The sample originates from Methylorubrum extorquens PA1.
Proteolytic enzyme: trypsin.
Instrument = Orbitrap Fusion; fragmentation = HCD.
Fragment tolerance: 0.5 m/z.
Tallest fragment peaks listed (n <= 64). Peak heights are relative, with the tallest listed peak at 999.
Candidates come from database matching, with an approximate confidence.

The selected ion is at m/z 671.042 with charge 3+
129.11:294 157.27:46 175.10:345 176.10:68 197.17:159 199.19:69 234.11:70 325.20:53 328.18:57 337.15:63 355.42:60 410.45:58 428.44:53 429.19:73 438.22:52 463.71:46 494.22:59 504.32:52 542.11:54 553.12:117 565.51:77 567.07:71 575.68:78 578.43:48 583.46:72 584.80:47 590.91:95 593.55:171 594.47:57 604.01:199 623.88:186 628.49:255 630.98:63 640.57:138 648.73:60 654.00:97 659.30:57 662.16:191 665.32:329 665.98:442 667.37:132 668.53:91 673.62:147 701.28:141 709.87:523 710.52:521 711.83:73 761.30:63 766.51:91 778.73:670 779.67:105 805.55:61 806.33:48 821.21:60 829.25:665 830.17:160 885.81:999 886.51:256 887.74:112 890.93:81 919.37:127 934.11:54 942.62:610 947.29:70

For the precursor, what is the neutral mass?
2010.104 Da [(m/z − 1.00728) × 3].

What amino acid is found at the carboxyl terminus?
R (arginine).

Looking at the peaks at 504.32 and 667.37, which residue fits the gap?
A residue mass of 163.06, that of tyrosine (Y), matches the observed gap of 163.05.

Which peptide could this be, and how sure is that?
{"KLLTHPDRNGIVYTLDR": "99%"}

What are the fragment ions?
175.10 y1 | 355.42 b3 | 504.32 y4 | 553.12 y14^3 | 567.07 b10^2 | 590.91 y15^3 | 593.55 b5 | 594.47 b5 iso1 | 604.01 y10^2 | 628.49 y16^3 | 665.32 prec-H2O^3 | 667.37 y5 | 709.87 y12^2 | 766.51 y6 | 778.73 y13^2 | 805.55 b7 | 829.25 y14^2 | 885.81 y15^2 | 919.37 b16^2

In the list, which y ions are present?
y1, y4, y5, y6, y10, y12, y13, y14, y15 and y16.

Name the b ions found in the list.
b3, b5, b7, b10 and b16.

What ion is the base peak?
m/z 885.81 is assigned as y15^2, that is, the last 15 residues (LTHPDRNGIVYTLDR), charge 2+.